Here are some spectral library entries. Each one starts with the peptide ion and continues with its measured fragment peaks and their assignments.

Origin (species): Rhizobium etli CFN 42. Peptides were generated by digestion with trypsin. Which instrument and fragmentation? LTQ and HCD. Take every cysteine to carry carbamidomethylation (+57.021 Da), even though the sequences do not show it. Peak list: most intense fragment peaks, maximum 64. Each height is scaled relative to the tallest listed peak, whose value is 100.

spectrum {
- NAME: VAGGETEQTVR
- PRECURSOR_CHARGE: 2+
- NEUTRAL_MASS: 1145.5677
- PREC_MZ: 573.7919
976.471 <100> (y9)
1047.508 <35> (y10)
733.385 <34> (y6)
143.118 <34> (a2)
171.113 <28> (b2)
156.077 <27>
501.279 <26>
175.119 <25> (y1)
178.264 <17>
159.077 <17> (int. GE-CO)
390.178 <15>
227.114 <15>
919.449 <15> (y8)
802.389 <14>
632.337 <13> (y5)
131.082 <12>
348.192 <11>
503.295 <11> (y4)
745.367 <10>
917.415 <9>
862.427 <9> (y7)
738.390 <8>
375.236 <8> (y3)
479.734 <7> (y9-H2O²⁺)
373.187 <7>
564.770 <6>
524.258 <6> (y10²⁺)
244.093 <6> (int. GGE)
853.415 <5>
386.204 <5>
315.130 <5> (int. AGGE)
230.114 <5> (int. QT)
345.141 <5> (int. GGET)
958.462 <5> (y9-H2O)
401.699 <4>
515.251 <4> (b6)
228.134 <4> (b3)
187.072 <4> (int. GE)
988.452 <4>
419.230 <4>
681.368 <4>
136.076 <4>
274.188 <4> (y2)
528.295 <3>
451.224 <3> (y8-H2O²⁺)
909.455 <3>
924.452 <3>
185.129 <3>
237.136 <3>
276.168 <3>
185.092 <2>
300.157 <2>
285.157 <2> (b4)
110.072 <2>
458.236 <2>
527.333 <2>
845.455 <2>
556.314 <2>
485.726 <2>
367.197 <2> (y6²⁺)
129.111 <2>
459.213 <2>
157.134 <2>
273.120 <2>
}
Estimated confidence: 0.99

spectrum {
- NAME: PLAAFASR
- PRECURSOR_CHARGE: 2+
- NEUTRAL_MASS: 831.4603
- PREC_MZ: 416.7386
718.376 <100>
622.332 <86> (y6)
175.120 <66> (y1)
183.150 <49> (a2)
129.111 <40>
735.417 <38> (y7)
631.343 <36>
633.338 <27>
575.372 <25>
551.295 <22> (y5)
173.129 <20>
402.247 <20>
201.124 <20>
272.173 <19>
387.273 <19>
159.092 <18>
211.145 <18> (b2)
288.204 <18>
502.300 <17>
195.077 <16>
619.398 <15>
348.244 <13>
255.146 <13>
171.113 <12>
373.221 <12>
480.258 <11> (y4)
185.165 <11>
399.201 <10>
157.134 <10> (int. LA-CO)
158.093 <10> (y1-NH3)
650.330 <9>
247.108 <8>
385.224 <8>
282.182 <8> (b3)
130.066 <8>
178.259 <7>
167.082 <7>
365.699 <7>
645.356 <7>
271.177 <7>
136.076 <6>
447.313 <6>
700.366 <6>
421.257 <6>
120.081 <6> (imm. F)
572.356 <6>
178.269 <6>
259.076 <6>
110.072 <6>
183.113 <6>
329.194 <5>
332.109 <5>
614.332 <5>
559.300 <5>
603.309 <5>
537.245 <5>
333.189 <5> (y3)
170.061 <5>
185.129 <4> (int. LA)
686.328 <4>
405.266 <4>
303.175 <4>
558.346 <4>
363.213 <4>
}
Estimated confidence: 0.95